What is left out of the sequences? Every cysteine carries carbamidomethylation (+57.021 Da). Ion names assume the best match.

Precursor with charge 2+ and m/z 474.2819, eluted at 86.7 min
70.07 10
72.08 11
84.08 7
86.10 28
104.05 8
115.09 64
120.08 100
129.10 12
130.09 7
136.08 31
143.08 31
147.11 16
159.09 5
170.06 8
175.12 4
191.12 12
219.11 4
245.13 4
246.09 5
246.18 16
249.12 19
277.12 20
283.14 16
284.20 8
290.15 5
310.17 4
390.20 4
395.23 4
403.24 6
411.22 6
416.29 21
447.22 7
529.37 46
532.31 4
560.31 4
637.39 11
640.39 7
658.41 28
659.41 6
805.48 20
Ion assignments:
m/z 147.11: y1+ +K
m/z 246.18: y2+ +V
m/z 416.29: y4+ +GL
m/z 529.37: y5+ +I
m/z 658.41: y6+ +E
m/z 805.48: y7+ +F
m/z 403.24: y7++
m/z 143.08: b2+ +AA
m/z 290.15: b3+ +F
m/z 129.10: y1-H2O+
m/z 130.09: y1-NH3+
m/z 640.39: y6-H2O+
m/z 115.09: a2+
m/z 191.12: internal AF-CO
m/z 219.11: internal AF
m/z 249.12: internal FE-CO
m/z 277.12: internal FE
m/z 284.20: internal IGL
m/z 390.20: internal FEI
m/z 447.22: internal FEIG
m/z 72.08: imm(V)
m/z 84.08: imm(K-NH3)
m/z 86.10: imm(L/I)
m/z 120.08: imm(F)
Best hit: AAFEIGLVK
Est. probability: 99%
Modifications: none
Formula: C45H74N10O12
Bond coverage: 6 of 8
Species: Bacillus atrophaeus
Residues whose order the peaks leave open: G6-L7

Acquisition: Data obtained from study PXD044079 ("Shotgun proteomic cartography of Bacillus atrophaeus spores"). Sample species: Bacillus atrophaeus ATCC 9372. Recorded for this sample: strain: ATCC 9372; material: spores; extract: SDS-PAGE single band, trypsin digest. The protein sample was treated with trypsin for digestion. Instrument for these spectra: Q Exactive HF.